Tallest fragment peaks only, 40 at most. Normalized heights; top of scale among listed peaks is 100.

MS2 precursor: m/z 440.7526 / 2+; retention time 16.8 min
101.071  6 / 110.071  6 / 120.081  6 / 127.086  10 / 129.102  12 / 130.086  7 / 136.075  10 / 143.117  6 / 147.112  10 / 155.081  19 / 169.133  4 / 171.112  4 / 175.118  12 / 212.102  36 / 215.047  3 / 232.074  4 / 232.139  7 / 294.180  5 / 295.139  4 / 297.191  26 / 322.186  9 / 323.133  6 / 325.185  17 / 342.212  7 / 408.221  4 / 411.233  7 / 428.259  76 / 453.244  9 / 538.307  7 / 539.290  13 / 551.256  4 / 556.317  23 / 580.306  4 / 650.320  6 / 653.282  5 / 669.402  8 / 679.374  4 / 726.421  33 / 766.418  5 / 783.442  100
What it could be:
- PGGLQPVGR, 0.99
PTMs: none; Elemental formula: C38H65N13O11; Error: -2.3 ppm; Share of listed intensity explained: 77%; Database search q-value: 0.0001; Source protein: Uncharacterized protein LOC116299336 (LOC116299336, A0A6P8I9C2); Order not fixed by the main ion series: P6-V7
Fragment assignments: imm Q at 101.071 | a2 at 127.086 | internal GL-CO at 143.117 | b2 at 155.081 | internal GL at 171.112 | y1 at 175.118 | b3 at 212.102 | y2 at 232.139 | a4 at 297.191 | b4 at 325.185 | y4-NH3 at 411.233 | y4 at 428.259 | b5 at 453.244 | y5-NH3 at 539.290 | y5 at 556.317 | y6 at 669.402 | y7 at 726.421 | y8-NH3 at 766.418 | y8 at 783.442

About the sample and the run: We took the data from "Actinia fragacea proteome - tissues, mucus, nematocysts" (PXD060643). This one is from Actinia fragacea. The protease here was trypsin. Measured on Q Exactive HF (HCD).